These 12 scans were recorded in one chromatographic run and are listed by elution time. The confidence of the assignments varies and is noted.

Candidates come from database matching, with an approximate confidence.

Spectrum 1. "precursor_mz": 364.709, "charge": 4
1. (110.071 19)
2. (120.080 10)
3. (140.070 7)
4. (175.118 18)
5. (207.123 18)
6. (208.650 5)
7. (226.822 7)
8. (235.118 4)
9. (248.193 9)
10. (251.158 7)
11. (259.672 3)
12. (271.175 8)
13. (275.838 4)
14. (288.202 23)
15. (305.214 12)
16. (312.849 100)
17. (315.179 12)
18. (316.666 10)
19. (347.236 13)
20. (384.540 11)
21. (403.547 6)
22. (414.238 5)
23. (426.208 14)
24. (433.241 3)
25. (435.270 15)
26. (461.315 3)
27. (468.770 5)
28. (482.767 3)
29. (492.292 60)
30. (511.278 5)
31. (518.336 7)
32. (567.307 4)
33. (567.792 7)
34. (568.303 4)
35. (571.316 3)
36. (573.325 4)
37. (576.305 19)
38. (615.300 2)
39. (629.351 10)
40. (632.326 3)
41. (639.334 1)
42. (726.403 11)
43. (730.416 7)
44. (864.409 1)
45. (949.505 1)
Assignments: 110.071: H immonium, 120.080: F immonium, 175.118: y1+, 207.123: PH-CO internal, 235.118: PH internal, 271.175: y2-NH3+, 288.202: y2+, 305.214: intact tag, 315.179: y5++, 414.238: b5++, 433.241: y7-NH3++, 435.270: y3+, 482.767: b6++, 492.292: y4+, 511.278: b7++, 629.351: y5+, 726.403: y6+, 730.416: b4+
Match: (+304.21)-Q(-17.03)TGRPHGFLR
Estimated probability: 65%
Competing matches: nothing close
Observed mass: 1454.807 Da

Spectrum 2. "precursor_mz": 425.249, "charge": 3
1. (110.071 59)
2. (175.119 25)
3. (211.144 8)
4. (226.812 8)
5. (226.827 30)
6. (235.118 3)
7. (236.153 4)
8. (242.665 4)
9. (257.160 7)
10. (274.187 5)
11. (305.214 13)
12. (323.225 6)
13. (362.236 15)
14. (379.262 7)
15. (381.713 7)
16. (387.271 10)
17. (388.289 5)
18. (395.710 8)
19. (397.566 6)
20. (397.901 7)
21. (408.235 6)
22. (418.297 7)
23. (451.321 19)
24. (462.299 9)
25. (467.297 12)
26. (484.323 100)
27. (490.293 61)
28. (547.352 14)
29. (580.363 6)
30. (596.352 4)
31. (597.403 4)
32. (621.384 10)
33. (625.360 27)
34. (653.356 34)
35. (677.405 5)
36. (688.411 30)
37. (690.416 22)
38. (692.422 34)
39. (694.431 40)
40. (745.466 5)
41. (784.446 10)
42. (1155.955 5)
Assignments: 110.071: H immonium, 175.119: y1+, 211.144: PL internal, 235.118: HP internal, 242.665: y4++, 257.160: y2-NH3+, 274.187: y2+, 305.214: intact tag, 362.236: b1+, 387.271: y3+, 395.710: b4++, 462.299: a2+, 467.297: y4-NH3+, 484.323: y4+, 490.293: b2+, 621.384: y5+, 625.360: a3+, 653.356: b3+, 784.446: y6+
Match: (+304.21)-GQYHPLVR
Estimated probability: 99%
Competing matches: nothing close
Calculated mass: 1272.7263 Da
Observed mass: 1272.725 Da

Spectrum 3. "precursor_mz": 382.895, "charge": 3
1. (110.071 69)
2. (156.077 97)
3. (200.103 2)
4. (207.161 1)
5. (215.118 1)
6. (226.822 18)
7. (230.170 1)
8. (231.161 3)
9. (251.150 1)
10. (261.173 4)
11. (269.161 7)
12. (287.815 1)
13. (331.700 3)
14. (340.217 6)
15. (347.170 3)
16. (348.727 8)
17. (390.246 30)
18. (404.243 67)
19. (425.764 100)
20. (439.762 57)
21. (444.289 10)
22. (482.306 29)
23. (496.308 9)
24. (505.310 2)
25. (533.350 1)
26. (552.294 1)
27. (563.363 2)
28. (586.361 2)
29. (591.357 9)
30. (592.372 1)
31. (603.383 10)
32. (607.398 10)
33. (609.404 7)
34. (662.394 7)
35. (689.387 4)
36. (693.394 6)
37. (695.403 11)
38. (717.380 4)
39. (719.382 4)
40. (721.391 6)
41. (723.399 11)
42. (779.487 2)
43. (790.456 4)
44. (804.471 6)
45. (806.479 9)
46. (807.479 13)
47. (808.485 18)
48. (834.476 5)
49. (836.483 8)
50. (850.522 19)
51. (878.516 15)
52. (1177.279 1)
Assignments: 110.071: H immonium, 156.077: y1+, 200.103: AQ internal, 231.161: b1++, 251.150: y2-H2O+, 269.161: y2+, 331.700: b3-NH3++, 340.217: b3++, 347.170: FAQ internal, 404.243: b4++, 439.762: b5++, 496.308: b6++, 591.357: b2-NH3+, 662.394: b3-NH3+, 779.487: a4+, 790.456: b4-NH3+, 807.479: b4+, 850.522: a5+, 878.516: b5+
Match: (+304.21)-RFAQAIH
Estimated probability: 98%
Competing matches: nothing close
Calculated mass: 1145.6630 Da
Observed mass: 1145.663 Da
Cleavage: one end was not made by the enzyme

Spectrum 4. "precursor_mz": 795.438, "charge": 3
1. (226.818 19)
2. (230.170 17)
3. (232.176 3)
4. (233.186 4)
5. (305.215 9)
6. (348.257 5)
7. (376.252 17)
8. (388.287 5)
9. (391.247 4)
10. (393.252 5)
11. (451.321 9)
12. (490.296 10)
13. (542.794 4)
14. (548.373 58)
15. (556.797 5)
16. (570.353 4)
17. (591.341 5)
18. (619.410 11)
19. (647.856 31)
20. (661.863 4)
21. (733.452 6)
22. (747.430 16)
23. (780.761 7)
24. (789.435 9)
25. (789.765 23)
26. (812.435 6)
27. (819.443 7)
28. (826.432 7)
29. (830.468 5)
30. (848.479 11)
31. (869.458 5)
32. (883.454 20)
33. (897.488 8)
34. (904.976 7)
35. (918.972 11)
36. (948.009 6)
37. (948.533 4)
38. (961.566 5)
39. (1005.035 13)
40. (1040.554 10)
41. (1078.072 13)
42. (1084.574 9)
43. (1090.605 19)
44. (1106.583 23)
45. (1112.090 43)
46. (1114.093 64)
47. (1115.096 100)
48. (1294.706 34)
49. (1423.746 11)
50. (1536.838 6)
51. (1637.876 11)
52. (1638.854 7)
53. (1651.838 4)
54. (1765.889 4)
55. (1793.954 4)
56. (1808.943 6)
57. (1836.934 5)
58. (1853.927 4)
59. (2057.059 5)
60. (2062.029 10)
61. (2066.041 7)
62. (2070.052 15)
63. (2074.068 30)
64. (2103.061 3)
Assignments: -
Match: unidentified
Observed mass: 2383.292 Da

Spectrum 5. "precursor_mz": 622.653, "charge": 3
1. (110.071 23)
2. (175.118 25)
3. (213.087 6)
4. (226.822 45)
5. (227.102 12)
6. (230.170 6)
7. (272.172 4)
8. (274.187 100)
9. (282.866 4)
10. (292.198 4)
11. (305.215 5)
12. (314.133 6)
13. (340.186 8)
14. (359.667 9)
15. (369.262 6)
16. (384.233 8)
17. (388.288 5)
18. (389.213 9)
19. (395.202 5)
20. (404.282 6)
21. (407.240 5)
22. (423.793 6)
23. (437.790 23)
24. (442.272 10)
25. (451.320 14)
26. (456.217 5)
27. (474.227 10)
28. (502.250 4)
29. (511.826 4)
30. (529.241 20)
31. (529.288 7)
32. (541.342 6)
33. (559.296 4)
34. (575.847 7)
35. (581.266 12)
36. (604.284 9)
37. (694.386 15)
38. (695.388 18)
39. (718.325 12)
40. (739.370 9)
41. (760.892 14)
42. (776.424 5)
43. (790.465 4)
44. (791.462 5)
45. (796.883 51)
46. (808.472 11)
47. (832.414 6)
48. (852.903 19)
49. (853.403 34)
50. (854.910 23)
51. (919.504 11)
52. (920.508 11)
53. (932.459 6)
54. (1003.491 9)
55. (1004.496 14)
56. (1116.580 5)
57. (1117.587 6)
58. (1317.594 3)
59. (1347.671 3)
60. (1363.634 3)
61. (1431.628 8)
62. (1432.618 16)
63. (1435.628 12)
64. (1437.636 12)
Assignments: 110.071: H immonium, 175.118: y1+, 274.187: y2+, 305.215: intact tag, 389.213: y3+, 442.272: b1+, 456.217: y8++, 541.342: b2+, 739.370: b10++, 796.883: b11++, 808.472: b4-H2O+
Match: (+304.21)-HVVWEALSNDDVR and a sodium ion in place of a proton (+21.982 Da), position not fixed by the fragments
Estimated probability: 90%
Competing matches: nothing close
Protein: Molybdopterin oxidoreductase, iron-sulfur binding subunit (hmoA, Q6MML9)
Position in protein: 216-228
Observed mass: 1864.937 Da

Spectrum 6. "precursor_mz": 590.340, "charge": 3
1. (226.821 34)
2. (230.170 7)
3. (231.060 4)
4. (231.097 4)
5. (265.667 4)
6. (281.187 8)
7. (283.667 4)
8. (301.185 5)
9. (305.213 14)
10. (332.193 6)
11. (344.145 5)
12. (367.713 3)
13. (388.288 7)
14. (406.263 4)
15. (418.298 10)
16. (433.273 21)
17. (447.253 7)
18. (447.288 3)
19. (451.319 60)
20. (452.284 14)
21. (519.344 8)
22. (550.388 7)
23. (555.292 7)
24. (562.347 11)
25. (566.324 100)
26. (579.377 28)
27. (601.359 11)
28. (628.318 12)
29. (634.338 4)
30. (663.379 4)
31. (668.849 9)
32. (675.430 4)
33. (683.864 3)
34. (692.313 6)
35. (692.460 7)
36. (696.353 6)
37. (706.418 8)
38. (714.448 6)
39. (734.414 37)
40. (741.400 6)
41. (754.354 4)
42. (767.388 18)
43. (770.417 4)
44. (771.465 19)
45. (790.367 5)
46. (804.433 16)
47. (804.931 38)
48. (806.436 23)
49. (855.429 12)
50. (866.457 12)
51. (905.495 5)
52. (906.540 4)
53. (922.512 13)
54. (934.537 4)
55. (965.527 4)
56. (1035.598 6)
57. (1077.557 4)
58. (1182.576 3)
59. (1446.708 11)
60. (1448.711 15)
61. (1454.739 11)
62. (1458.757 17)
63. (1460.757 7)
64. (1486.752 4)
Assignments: 305.213: intact tag, 344.145: IN(+0.98)D internal, 451.319: y1+, 452.284: b1+, 562.347: y2-NH3+, 566.324: b2+, 579.377: y2+, 663.379: b3+, 675.430: y3-NH3+, 692.460: y3+, 706.418: a4+, 734.414: b4+, 905.495: y5-NH3+, 922.512: y5+, 1035.598: y6+, 1077.557: b7+
Match: (+304.21)-FNPAIN(+0.98)DLQK(+304.21)
Estimated probability: 95%
Competing matches: nothing close
Calculated mass: 1768.0016 Da
Protein: Oxidoreductase family protein (Bd1496, Q6MMX6)
Position in protein: 125-134
Observed mass: 1767.998 Da

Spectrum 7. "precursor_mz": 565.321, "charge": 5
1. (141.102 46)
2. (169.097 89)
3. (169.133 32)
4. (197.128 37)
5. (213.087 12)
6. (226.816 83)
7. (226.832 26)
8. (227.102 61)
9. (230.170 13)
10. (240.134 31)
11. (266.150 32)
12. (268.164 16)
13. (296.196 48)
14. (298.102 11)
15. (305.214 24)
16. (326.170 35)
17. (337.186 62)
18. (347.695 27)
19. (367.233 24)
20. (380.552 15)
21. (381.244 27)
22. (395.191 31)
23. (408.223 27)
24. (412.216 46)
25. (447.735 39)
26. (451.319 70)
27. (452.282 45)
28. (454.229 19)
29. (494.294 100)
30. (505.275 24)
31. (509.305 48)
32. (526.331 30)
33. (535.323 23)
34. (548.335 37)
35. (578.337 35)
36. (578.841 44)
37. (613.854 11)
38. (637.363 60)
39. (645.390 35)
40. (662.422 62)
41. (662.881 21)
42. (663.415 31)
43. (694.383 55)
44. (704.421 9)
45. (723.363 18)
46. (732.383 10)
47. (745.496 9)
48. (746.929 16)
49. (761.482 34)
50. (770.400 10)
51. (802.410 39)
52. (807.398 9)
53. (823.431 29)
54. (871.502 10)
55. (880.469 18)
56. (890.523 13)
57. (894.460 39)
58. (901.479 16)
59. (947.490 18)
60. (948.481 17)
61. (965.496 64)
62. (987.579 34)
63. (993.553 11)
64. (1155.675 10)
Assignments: 240.134: AAP internal, 266.150: PAP internal, 268.164: APV internal, 296.196: PVV internal, 305.214: intact tag, 326.170: PEV internal, 337.186: APAP internal, 367.233: APVV internal, 381.244: y4++, 395.191: PAPE internal, 451.319: y1+, 452.282: b1+, 454.229: PEVQ internal, 494.294: y6++, 505.275: PAPAPA internal, 509.305: b2+, 535.323: PVVAPA internal, 578.337: y8++, 578.841: y8++ M+1, 613.854: y9++, 637.363: b3+, 645.390: y3-NH3+, 662.422: y3+, 694.383: b4+, 761.482: y4+, 823.431: b5+, 890.523: y5+, 894.460: b6+, 947.490: b7-H2O+, 948.481: b7-NH3+, 965.496: b7+, 987.579: y6+, 1155.675: y8+
Match: (+304.21)-FGQGEAAPVVAPAPAPAPEVQT(-18.01)K(+304.21)
Estimated probability: 90%
Competing matches: nothing close
Calculated mass: 2821.5624 Da
Observed mass: 2821.569 Da

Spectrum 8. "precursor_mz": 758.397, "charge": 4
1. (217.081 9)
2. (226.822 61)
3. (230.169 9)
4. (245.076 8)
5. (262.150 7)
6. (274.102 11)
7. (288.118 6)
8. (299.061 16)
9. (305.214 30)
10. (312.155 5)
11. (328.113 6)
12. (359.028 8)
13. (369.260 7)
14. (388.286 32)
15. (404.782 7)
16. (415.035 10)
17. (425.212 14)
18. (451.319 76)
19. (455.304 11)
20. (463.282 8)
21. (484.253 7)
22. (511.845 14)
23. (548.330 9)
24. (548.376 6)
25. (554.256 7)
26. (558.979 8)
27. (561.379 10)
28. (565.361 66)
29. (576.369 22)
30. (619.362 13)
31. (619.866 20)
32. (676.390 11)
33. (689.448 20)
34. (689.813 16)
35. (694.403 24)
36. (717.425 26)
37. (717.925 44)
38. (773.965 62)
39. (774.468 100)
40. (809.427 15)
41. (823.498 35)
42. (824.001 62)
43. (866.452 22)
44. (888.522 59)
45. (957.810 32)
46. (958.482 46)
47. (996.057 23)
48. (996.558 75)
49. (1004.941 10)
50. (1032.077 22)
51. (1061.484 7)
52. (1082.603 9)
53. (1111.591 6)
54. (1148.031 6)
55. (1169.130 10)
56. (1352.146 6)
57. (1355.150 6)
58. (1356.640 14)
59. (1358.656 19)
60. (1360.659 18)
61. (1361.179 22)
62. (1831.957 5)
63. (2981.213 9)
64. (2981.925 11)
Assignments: 262.150: y2+, 305.214: intact tag, 369.260: b1++, 404.782: b2++, 425.212: y3+, 455.304: b3++, 511.845: b4++, 554.256: y4+, 561.379: b5++, 689.813: y11++, 717.425: b9-NH3++, 717.925: b9-NH3++ M+1, 1004.941: y18++, 1061.484: y19++
Match: (+304.21)-K(+304.21)ATIVNAGSSDFLEGEQVEYSR with a sodium ion in place of a proton (+21.982 Da); the site is not settled
Estimated probability: 40%
Competing matches: nothing close
Observed mass: 3029.559 Da

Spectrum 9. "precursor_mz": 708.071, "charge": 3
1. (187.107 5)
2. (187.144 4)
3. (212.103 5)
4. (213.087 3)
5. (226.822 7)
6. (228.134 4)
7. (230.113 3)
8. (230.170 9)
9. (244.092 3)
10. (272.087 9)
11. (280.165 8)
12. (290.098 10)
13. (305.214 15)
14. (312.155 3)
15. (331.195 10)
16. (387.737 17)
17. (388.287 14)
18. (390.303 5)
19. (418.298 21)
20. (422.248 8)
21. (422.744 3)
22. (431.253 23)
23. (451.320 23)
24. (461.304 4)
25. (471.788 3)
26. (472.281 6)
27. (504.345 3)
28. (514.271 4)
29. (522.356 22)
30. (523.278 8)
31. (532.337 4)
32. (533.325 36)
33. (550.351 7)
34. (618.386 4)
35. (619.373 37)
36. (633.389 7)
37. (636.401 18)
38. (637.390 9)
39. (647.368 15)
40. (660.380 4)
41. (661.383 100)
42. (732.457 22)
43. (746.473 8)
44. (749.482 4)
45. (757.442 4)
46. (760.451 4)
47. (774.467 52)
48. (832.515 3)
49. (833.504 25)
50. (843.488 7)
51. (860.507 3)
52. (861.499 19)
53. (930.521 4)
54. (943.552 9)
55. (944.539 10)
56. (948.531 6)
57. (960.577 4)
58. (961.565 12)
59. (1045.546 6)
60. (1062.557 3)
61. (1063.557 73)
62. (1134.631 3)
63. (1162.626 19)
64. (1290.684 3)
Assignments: 212.103: QT(-18.01) internal, 228.134: VQ internal, 244.092: DQ internal, 272.087: SSD-H2O internal, 290.098: SSD internal, 305.214: intact tag, 390.303: a1+, 418.298: b1+, 451.320: y1+, 471.788: y6-H2O++, 472.281: y6-NH3++, 504.345: y2-H2O+, 522.356: y2+, 533.325: b2+, 618.386: y3-H2O+, 619.373: y3-NH3+, 633.389: a3+, 636.401: y3+, 661.383: b3+, 732.457: y4-NH3+, 746.473: a4+, 749.482: y4+, 757.442: b4-NH3+, 774.467: b4+, 832.515: y5+, 833.504: a5+, 843.488: b5-H2O+, 861.499: b5+, 930.521: b6-H2O+, 943.552: y6-NH3+, 948.531: b6+, 960.577: y6+, 1045.546: b7-H2O+, 1063.557: b7+, 1134.631: a8+, 1162.626: b8+, 1290.684: b9+
Match: (+304.21)-IDQLSSDVQT(-18.01)LNAK(+304.21)
Estimated probability: 90%
Competing matches: nothing close
Calculated mass: 2121.1927 Da
Observed mass: 2121.191 Da

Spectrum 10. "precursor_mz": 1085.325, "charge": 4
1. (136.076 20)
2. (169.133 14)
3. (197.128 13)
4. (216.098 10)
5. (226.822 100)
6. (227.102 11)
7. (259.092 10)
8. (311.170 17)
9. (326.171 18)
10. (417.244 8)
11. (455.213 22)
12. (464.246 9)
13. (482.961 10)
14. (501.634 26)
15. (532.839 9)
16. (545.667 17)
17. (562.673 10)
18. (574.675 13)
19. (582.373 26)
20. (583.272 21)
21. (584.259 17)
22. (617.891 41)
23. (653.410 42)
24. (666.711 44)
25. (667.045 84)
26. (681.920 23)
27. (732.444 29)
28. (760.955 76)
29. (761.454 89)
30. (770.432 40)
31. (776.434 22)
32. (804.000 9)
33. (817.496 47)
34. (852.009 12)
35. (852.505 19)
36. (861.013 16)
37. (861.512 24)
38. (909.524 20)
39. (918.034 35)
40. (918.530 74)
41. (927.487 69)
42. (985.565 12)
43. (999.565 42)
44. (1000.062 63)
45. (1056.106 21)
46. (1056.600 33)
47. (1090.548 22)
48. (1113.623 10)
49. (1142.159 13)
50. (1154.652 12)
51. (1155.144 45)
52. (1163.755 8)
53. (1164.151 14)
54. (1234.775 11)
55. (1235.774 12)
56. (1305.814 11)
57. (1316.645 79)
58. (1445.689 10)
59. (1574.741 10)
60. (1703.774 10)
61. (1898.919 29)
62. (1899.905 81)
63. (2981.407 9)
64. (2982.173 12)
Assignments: 136.076: Y immonium, 169.133: PV-CO internal, 197.128: PV internal, 216.098: NT internal, 227.102: Q(+0.98)P internal, 259.092: EE internal, 326.171: PVE internal, 417.244: y3+, 455.213: PVEE internal, 464.246: y8++, 532.839: b5++, 582.373: b6++, 584.259: PVEEQ(+0.98) internal, 617.891: b7++, 653.410: b8++, 681.920: b9++, 732.444: b10++, 760.955: b11++, 761.454: b11++ M+1, 817.496: b12++, 852.009: b13-H2O++, 852.505: b13-NH3++, 861.013: b13++, 861.512: b13++ M+1, 909.524: b14-NH3++, 918.034: b14++, 918.530: b14++ M+1, 927.487: y8+, 999.565: b15++, 1000.062: b15++ M+1, 1056.106: b16++, 1056.600: b16++ M+1, 1090.548: y9+, 1154.652: b18-H2O++, 1155.144: b18-NH3++, 1234.775: b7+, 1235.774: b7+ M+1, 1305.814: b8+, 1316.645: y11+, 1445.689: y12+, 1574.741: y13+, 1703.774: y14+, 1899.905: y16+
Match: (+304.21)-K(+304.21)GGVNVAAGTGISNYINTIPVEEQ(+0.98)PEYPGNLELER
Estimated probability: 90%
Competing matches: (+304.21)-K(+304.21)GGVNVAAGTGISNYIN(+0.98)TIPVEEQPEYPGNLELER (confidence 5%)
Calculated mass: 4337.2676 Da
Observed mass: 4337.271 Da

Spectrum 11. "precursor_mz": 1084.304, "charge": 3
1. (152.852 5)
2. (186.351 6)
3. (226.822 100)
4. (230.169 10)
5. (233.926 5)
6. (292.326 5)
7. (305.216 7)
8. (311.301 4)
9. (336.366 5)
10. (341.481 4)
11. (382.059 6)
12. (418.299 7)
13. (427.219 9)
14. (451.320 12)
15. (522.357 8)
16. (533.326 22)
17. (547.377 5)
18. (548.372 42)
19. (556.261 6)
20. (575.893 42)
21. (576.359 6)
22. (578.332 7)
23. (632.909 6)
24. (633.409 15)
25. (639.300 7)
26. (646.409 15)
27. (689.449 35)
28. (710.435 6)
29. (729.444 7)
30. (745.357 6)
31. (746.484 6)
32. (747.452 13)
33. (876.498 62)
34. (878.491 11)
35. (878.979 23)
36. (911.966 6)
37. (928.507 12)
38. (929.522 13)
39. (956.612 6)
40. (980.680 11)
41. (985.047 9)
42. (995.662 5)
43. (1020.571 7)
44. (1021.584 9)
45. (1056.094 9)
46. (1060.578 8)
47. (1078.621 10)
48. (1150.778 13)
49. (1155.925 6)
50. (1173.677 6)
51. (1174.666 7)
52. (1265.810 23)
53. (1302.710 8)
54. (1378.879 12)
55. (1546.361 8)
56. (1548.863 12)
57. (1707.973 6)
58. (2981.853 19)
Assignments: 305.216: intact tag, 418.299: b1+, 427.219: EPSI internal, 451.320: y1+, 533.326: b2+, 547.377: y4++, 548.372: y2+, 556.261: PSIEE internal, 575.893: y5++, 633.409: y6++, 646.409: b3+, 729.444: b4-H2O+, 746.484: y8++, 747.452: b4+, 876.498: b5+, 980.680: y3+, 1060.578: b7+, 1078.621: precursor-NH3+++, 1150.778: y5+, 1173.677: b8+, 1265.810: y6+, 1302.710: b9+, 1378.879: y7+
Match: (+304.21)-IDITEPSIEETVQIIN(+0.98)GLK(+304.21)PK(+304.21)
Estimated probability: 99%
Competing matches: nothing close
Calculated mass: 3249.8893 Da
Observed mass: 3249.890 Da

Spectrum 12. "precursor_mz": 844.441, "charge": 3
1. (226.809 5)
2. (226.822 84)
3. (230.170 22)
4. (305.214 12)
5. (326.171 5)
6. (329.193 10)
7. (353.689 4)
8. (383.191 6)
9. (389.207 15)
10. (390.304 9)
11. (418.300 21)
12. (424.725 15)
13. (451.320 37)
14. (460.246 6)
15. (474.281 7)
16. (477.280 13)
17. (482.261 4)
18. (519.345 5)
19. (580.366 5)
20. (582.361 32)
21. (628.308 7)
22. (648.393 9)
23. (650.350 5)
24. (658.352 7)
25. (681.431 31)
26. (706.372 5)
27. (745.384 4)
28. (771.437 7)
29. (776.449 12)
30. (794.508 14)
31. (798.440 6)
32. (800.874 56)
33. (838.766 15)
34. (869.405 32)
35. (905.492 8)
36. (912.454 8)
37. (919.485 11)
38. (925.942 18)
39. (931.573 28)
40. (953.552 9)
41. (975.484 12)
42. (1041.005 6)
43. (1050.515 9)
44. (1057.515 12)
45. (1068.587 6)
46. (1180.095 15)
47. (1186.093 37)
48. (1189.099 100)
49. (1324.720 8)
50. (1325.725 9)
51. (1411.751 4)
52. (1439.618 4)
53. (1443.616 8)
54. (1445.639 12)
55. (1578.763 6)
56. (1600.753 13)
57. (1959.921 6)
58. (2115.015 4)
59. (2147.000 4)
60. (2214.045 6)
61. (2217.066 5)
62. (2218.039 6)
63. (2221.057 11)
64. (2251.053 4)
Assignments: 305.214: intact tag, 390.304: a1+, 418.300: b1+, 451.320: y1+, 519.345: b2+, 582.361: y2+, 648.393: b3+, 681.431: y3+, 776.449: b4+, 794.508: y4+, 838.766: precursor-NH3+++, 869.405: b12++, 905.492: b5+, 925.942: b13++, 931.573: y5+, 975.484: b14++, 1041.005: b15++, 1057.515: y15++, 1068.587: y6+, 1600.753: b11+
Match: (+304.21)-ITEQEAQEMVDHLVMK(+304.21) and a sodium ion in place of a proton (+21.982 Da), position not fixed by the fragments
Estimated probability: 90%
Competing matches: nothing close
Observed mass: 2530.301 Da

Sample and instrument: The digest was prepared with trypsin. Acquisition was done on Orbitrap Fusion Lumos.